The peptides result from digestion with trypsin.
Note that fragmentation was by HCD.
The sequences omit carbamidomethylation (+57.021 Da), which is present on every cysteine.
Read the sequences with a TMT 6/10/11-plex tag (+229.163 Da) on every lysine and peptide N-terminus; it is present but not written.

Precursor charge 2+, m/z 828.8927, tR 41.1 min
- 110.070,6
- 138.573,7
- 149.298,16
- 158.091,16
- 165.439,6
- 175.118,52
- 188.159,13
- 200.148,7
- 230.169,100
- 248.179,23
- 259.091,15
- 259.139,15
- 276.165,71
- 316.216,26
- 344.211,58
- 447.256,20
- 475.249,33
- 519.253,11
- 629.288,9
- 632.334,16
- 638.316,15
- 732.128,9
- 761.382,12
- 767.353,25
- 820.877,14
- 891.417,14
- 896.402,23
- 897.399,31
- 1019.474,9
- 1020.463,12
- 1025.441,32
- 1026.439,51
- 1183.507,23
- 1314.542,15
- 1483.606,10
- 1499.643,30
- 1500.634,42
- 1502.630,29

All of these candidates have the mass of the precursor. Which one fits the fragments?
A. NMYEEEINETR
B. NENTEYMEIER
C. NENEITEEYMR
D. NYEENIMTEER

NMYEEEINETR, candidate A. Matched b and y ions by option: 12 for A, 2 for B, 2 for C and 2 for D.

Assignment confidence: 99%
Peak assignments: 158.091 [y1-NH3], 175.118 [y1], 230.169 [cleaved tag], 259.091 [int EE], 259.139 [y2-NH3], 276.165 [y2], 316.216 [a1], 344.211 [b1], 447.256 [a2], 475.249 [b2], 519.253 [y4], 632.334 [y5], 638.316 [b3], 761.382 [y6], 767.353 [b4], 896.402 [b5], 1019.474 [y8], 1025.441 [b6]